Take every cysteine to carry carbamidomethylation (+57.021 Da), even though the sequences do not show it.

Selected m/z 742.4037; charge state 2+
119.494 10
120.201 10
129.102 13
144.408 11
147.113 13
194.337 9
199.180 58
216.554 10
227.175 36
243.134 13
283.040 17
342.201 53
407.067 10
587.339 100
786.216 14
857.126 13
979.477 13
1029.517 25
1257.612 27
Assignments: 147.113 = y1 +K; 587.339 = y5; 1029.517 = y9; 227.175 = b2 +IL; 342.201 = b3 +D; 129.102 = y1-H2O; 199.180 = a2; 243.134 = internal LE
Leading candidate: ILDINDNVPTLEK, 90%
Modified residues: none; Elemental formula: C65H110N16O23; Backbone bonds with an ion: 5 of 12; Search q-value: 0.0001; From protein: Desmoglein 2 (LOC115573164, A0A671Y448); Organism: Sparus aurata; Measured neutral mass: 1482.793 Da

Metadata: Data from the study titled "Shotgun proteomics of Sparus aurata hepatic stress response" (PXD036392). The sample was sourced from Sparus aurata. Recorded for this sample: material: liver; trial: overcrowding; time: 54 days. The protease here was trypsin. The mass spectrometer used for acquisition was Q Exactive.